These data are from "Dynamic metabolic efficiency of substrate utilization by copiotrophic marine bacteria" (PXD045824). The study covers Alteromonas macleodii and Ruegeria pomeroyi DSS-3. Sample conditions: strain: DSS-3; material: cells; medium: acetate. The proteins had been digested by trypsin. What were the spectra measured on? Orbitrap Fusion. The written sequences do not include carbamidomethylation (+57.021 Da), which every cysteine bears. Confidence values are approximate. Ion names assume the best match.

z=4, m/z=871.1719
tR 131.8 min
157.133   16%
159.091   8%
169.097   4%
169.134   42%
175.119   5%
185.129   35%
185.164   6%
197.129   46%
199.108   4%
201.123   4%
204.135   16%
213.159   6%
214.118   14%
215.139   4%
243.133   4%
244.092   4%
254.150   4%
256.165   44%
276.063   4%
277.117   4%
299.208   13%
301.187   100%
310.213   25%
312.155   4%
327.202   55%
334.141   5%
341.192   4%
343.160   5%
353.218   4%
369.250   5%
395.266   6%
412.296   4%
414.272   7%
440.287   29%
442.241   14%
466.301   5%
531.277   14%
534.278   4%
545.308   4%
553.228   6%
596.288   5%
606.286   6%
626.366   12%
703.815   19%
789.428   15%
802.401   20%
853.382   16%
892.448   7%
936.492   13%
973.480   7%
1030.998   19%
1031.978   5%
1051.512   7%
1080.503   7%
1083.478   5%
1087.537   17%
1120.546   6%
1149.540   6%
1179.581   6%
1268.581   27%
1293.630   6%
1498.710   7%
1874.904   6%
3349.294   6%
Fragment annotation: 254.15 [b3], 341.19 [y3], 353.22 [b4], 442.24 [y4], 466.30 [b5], 606.29 [y10(2+)], 626.37 [y6], 789.43 [y7], 936.49 [y8], 1051.51 [y9], 1268.58 [y11]
First choice: GVPVLVDGSQGAVHMPVDVQDLGCDFYAITGHK
Probability: 0.90
Molecular formula: C153H237N41O48S2
Precursor error: -6.3 ppm
Backbone bonds with an ion: 11 of 32
Species: Ruegeria pomeroyi
Precursor neutral mass: 3480.658 Da
Stretches of unproven order: G1-P3, V6-L22, A28-I29, G31-K33
Another precursor seems to contribute: IAAAILGAMEVDEKGDLANWMIPGK, 3+, precursor 871.78. Ions: 185.13 [b2], 204.14 [y2], 256.17 [b3], 301.19 [y3], 327.20 [b4], 414.27 [y4], 440.29 [b5], 545.31 [y5]